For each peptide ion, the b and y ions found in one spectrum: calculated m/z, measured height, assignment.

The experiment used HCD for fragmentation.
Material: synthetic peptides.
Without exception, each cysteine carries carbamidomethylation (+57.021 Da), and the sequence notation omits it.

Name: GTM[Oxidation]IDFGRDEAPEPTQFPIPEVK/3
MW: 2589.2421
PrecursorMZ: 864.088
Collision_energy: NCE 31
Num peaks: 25
147.113 122 y1
159.076 26 b2
246.181 225 y2
306.112 167 b3
472.277 999 y4
534.223 35 b5
578.324 361 y10++
605.264 65 b11++
653.790 53 b12++
682.413 612 y6
691.372 90 y12++
718.312 39 b13++
726.890 30 y13++
829.482 241 y7
955.486 85 y17++
957.540 96 y8
1029.021 60 y18++
1058.588 122 y9
1086.534 112 y19++
1138.483 107 b10
1143.076 46 y20++
1155.641 424 y10
1209.521 430 b11
1381.736 65 y12
1435.616 264 b13

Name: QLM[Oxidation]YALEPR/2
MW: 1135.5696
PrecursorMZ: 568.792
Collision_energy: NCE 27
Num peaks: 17
175.119 41 y1
242.150 186 b2
272.172 990 y2
374.703 12 y6++
389.185 100 b3
401.214 389 y3
448.221 166 y7++
504.763 46 y8++
514.298 666 y4
552.249 28 b4
585.336 725 y5
623.286 29 b5
736.370 18 b6
748.399 999 y6
865.412 24 b7
895.434 584 y7
1008.518 52 y8

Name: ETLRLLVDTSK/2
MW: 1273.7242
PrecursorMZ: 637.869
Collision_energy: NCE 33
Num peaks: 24
147.113 497 y1
231.098 37 b2
234.145 515 y2
335.193 735 y3
363.729 11 b6++
413.263 15 b7++
450.219 217 y4
470.777 11 b8++
500.283 73 b4
521.301 21 b9++
522.824 16 y9++
549.288 114 y5
573.348 125 y10++
613.367 58 b5
662.372 57 y6
726.451 197 b6
775.456 65 y7
825.519 273 b7
931.557 16 y8
940.546 999 b8
1041.594 213 b9
1044.641 14 y9
1128.626 200 b10
1145.689 33 y10

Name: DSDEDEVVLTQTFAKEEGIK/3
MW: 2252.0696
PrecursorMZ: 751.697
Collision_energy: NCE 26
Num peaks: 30
147.113 48 y1
203.066 284 b2
317.218 44 y3
318.093 211 b3
446.261 24 y4
447.136 139 b4
461.256 9 y8++
511.779 28 y9++
562.163 97 b5
575.304 32 y5
575.809 62 y10++
626.333 226 y11++
682.875 428 y12++
691.205 114 b6
703.398 36 y6
732.409 996 y13++
774.436 36 y7
781.943 593 y14++
790.274 94 b7
846.464 460 y15++
903.978 999 y16++
921.504 59 y8
968.499 483 y17++
1002.426 11 b9
1022.552 70 y9
1026.013 760 y18++
1069.529 17 y19++
1150.610 50 y10
1251.658 73 y11
1364.742 52 y12

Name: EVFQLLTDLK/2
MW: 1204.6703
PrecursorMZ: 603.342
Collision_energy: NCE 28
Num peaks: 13
147.113 190 y1
229.118 445 b2
260.197 320 y2
376.187 48 b3
415.753 78 y7++
476.271 514 y4
489.287 414 y8++
538.821 53 y9++
589.356 683 y5
617.329 105 b5
702.440 999 y6
830.498 411 y7
977.567 848 y8

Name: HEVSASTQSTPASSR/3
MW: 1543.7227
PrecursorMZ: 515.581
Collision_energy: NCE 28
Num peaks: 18
175.119 22 y1
259.140 265 y5++
267.109 49 b2
309.664 17 y6++
349.183 24 y3
366.177 57 b3
420.220 49 y4
453.209 23 b4
464.212 57 b9++
517.273 999 y5
524.246 101 b5
563.262 18 b11++
611.278 152 b6
618.321 153 y6
705.353 222 y7
712.326 62 b7
840.385 70 b8
927.417 21 b9

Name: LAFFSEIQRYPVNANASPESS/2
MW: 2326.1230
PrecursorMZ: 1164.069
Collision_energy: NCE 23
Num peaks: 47
106.050 2 y1
185.128 17 b2
193.082 9 y2
322.124 16 y3
332.197 47 b3
419.177 999 y4
479.265 18 b4
506.209 295 y5
566.297 13 b5
577.246 33 y6
628.327 4 b10++
691.289 60 y7
695.340 48 b6
696.331 17 y13++
726.388 3 b12++
762.326 47 y8
783.409 8 b13++
808.424 41 b7
818.928 20 b14++
875.949 11 b15++
876.369 79 y9
881.424 9 y16++
911.468 66 b16++
936.483 23 b8
954.984 42 b17++
975.438 7 y10
998.474 6 y18++
1003.510 3 b18++
1068.031 14 b19++
1072.008 7 y19++
1072.491 218 y11
1092.584 192 b9
1111.547 9 b20++
1235.554 78 y12
1255.647 345 b10
1352.700 9 b11
1391.655 65 y13
1451.768 132 b12
1519.714 57 y14
1565.811 54 b13
1632.798 20 y15
1636.848 63 b14
1750.891 47 b15
1761.840 12 y16
1821.928 83 b16
1848.872 15 y17
1908.960 204 b17

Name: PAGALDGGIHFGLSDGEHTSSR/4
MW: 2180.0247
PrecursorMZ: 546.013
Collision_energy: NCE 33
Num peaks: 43
169.097 865 b2
175.119 234 y1
226.119 385 b3
262.151 82 y2
294.148 822 y5++
297.156 444 b4
349.183 440 y3
387.180 849 y7++
410.240 91 b5
444.694 143 y8++
445.230 252 b10++
450.231 951 y4
477.220 489 y13+++
488.210 281 y9++
518.764 55 b11++
525.267 327 b6
533.922 87 y15+++
552.929 637 y16+++
573.263 682 y11++
587.290 522 y5
591.271 422 y17+++
628.966 816 y18+++
639.310 219 b8
646.797 609 y12++
652.645 260 y19+++
671.652 674 y20+++
695.331 367 y21+++
704.846 166 b15++
715.326 846 y13++
716.332 252 y6
752.394 149 b9
773.354 326 y7
800.379 132 y15++
828.890 605 y16++
886.403 999 y17++
888.381 120 y8
942.945 307 y18++
975.413 246 y9
978.464 98 y19++
1006.975 82 y20++
1145.518 266 y11
1292.587 197 y12
1429.646 56 y13

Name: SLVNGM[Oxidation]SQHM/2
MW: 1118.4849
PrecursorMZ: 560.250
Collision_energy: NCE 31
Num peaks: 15
201.123 999 b2
287.117 278 y2
300.192 131 b3
353.636 14 y6++
410.657 44 y7++
414.235 30 b4
415.176 36 y3
460.192 77 y8++
471.256 10 b5
502.208 180 y4
516.734 12 y9++
649.243 71 y5
706.265 419 y6
820.308 843 y7
919.376 439 y8

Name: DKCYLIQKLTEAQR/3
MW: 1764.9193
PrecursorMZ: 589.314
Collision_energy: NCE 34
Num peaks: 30
175.119 380 y1
244.129 276 b2
252.132 6 y4++
302.656 9 y5++
303.178 55 y2
340.657 22 b5++
359.198 23 y6++
374.215 328 y3
397.199 17 b6++
404.160 243 b3
423.246 176 y7++
487.275 65 y8++
503.257 311 y4
543.817 113 y9++
567.223 101 b4
581.818 39 b9++
600.359 128 y10++
604.305 999 y5
680.307 182 b5
681.891 177 y11++
696.863 16 b11++
717.389 679 y6
761.906 377 y12++
793.391 98 b6
845.484 309 y7
921.450 47 b7
973.543 182 y8
1049.545 15 b8
1086.627 71 y9
1199.711 17 y10

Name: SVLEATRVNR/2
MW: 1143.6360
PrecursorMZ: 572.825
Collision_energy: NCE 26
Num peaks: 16
175.119 999 y1
187.108 545 b2
289.162 102 y2
300.192 288 b3
358.712 997 y6++
388.230 230 y3
423.233 119 y7++
429.234 219 b4
479.775 432 y8++
500.271 103 b5
645.379 95 y5
716.416 114 y6
757.420 143 b7
845.459 73 y7
856.489 156 b8
970.532 828 b9

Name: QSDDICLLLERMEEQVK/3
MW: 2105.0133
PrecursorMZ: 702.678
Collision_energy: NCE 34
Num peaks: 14
147.113 554 y1
216.098 77 b2
246.181 226 y2
503.282 88 y4
581.300 242 y9++
637.842 227 y10++
694.384 383 y11++
774.400 999 y12++
830.942 329 y13++
888.455 168 y14++
945.969 111 y15++
989.485 220 y16++
1161.593 172 y9
1274.677 97 y10